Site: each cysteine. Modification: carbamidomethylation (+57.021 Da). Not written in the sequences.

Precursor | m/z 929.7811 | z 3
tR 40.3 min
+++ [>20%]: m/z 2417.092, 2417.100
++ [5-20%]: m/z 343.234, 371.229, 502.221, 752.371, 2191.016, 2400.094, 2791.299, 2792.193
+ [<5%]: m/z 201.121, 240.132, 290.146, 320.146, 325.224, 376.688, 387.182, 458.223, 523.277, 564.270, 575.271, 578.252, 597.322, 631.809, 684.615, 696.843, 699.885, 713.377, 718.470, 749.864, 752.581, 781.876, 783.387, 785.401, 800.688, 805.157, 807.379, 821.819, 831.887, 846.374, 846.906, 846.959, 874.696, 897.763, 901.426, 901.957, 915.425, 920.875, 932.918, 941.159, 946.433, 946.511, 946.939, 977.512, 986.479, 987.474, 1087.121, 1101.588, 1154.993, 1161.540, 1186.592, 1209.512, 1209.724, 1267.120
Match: LSGIPEGELDSQGGNALYAYIHPDDR (almost certain, 99%)
Modified residues: none
Formula: C121H183N33O43
Error: +2.4 ppm
Share of listed intensity explained: 38%
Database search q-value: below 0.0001
Source protein: histidine kinase (CCNA_03675, A0A0H3CCT3)
Protein's organism: Caulobacter vibrioides
Observed mass: 2786.321 Da
Marked peaks: {"290.15": "y2", "502.22": "y4", "320.15": "y5++", "752.37": "y6", "376.69": "y6++", "915.43": "y7", "458.22": "y7++", "986.48": "y8", "575.27": "y9++", "631.81": "y10++", "946.43": "y17++", "2191.02": "y20", "2417.10": "y22", "201.12": "b2", "371.23": "b4", "597.32": "b6", "783.39": "b8", "2400.09": "y22-NH3", "240.13": "b3-H2O", "343.23": "a4", "946.94": "y17++ isotope"}

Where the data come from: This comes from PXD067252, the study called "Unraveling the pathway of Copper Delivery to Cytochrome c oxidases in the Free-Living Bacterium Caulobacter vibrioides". Material from Caulobacter vibrioides NA1000 was analysed. Recorded for this sample: strain: NA1000; material: whole cells. The digestion used trypsin. Analysis was carried out on timsTOF Pro.